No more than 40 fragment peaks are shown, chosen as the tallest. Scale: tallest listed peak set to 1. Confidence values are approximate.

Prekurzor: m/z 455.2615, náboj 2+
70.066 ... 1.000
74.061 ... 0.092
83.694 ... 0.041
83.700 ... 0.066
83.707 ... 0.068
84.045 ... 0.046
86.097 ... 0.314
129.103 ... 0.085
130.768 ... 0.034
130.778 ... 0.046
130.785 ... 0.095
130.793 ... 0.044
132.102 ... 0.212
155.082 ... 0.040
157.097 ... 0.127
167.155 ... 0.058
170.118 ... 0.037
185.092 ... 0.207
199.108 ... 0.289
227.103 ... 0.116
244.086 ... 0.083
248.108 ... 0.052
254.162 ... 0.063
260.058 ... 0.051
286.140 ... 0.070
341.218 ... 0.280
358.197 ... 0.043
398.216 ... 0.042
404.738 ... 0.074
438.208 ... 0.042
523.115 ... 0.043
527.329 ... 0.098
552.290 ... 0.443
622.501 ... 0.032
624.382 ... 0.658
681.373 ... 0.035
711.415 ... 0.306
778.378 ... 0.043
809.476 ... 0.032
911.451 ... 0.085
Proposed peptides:
#1 TPSPARPAL: very strong, 99%
Calculated monoisotopic mass: 908.5080 Da; Source protein: DNA replication factor Cdt1 (CDT1, Q9H211); Location: 29-37; Organism: Homo sapiens; Observed mass: 908.508 Da; Stretches of unproven order: A5-A8
Peak annotations:
70.066  imm. P
74.061  a1+
86.097  imm. L/I
132.102  y1+
157.097  int PS-CO
185.092  int PS
199.108  b2+
254.162  int RP
286.140  b3+
404.738  y8++
527.329  y5+
624.382  y6+
711.415  y7+

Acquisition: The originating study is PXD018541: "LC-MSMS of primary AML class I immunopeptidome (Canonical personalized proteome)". Material from Homo sapiens was analysed. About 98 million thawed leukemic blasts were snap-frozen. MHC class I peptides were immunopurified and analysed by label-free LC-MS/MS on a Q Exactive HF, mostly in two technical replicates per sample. Recorded for this sample: material: leukemic blasts; clinical group: acute myeloid leukemia; extract: MHC class I peptides. Was there a digestion step? No, the peptides were measured without protease treatment. The instrument in this experiment was Q Exactive HF.